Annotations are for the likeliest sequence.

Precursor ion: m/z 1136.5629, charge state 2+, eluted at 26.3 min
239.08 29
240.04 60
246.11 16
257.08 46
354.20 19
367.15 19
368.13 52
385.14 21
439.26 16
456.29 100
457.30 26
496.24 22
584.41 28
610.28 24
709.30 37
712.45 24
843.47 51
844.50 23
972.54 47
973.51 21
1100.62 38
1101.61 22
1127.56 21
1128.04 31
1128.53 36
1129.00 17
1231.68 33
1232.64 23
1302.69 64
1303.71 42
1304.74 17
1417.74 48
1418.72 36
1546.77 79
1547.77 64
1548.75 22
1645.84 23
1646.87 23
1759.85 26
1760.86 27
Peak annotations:
| m/z | ion |
|---|---|
| 239.08 | b2-H2O |
| 240.04 | b2-NH3 |
| 246.11 | y2 |
| 257.08 | b2 |
| 367.15 | b3-H2O |
| 368.13 | b3-NH3 |
| 385.14 | b3 |
| 439.26 | y4-NH3 |
| 456.29 | y4 |
| 457.30 | y4 isotope |
| 496.24 | b4-NH3 |
| 584.41 | y5 |
| 610.28 | b5-NH3 |
| 709.30 | b6-NH3 or y12++ |
| 712.45 | y6 |
| 843.47 | y7 |
| 844.50 | y7 isotope |
| 972.54 | y8 |
| 973.51 | y8 isotope |
| 1100.62 | y9 |
| 1101.61 | y9 isotope |
| 1128.04 | precursor-H2O++ |
| 1128.53 | precursor-NH3++ |
| 1231.68 | y10 |
| 1232.64 | y10 isotope |
| 1302.69 | y11 |
| 1303.71 | y11 isotope |
| 1417.74 | y12 |
| 1418.72 | y12 isotope |
| 1546.77 | y13 |
| 1547.77 | y13 isotope |
| 1645.84 | y14 |
| 1646.87 | y14 isotope |
| 1759.85 | y15 |
| 1760.86 | y15 isotope |
Top hit: QQQQNVEDAMKEMQKPLAR
Confidence: 0.99
Mods: none
Molecular formula: C93H158N30O32S2
Monoisotopic mass: 2271.1100 Da
Error: +0.6 ppm
Matched intensity: 93%
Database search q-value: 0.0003
Source protein: BUD13 homolog (BUD13, Q9BRD0)
Residues: 506-524
Organism: Homo sapiens
Residues whose order the peaks leave open: P16-L17, A18-R19

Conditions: Sample source (organism): Homo sapiens. The sample: strain: HEK293A; material: cells; genotype: co-transfected NTD-RRP1B and CTD-PP1g split TurboID; treatment: biotin labeling; time: 4 h biotin labeling; extract: streptavidin affinity purification, on-bead digestion. Digested with trypsin. Spectra were acquired by HCD fragmentation; the instrument was LTQ Orbitrap. Fragments were measured at unit resolution, so match them within 0.5 m/z.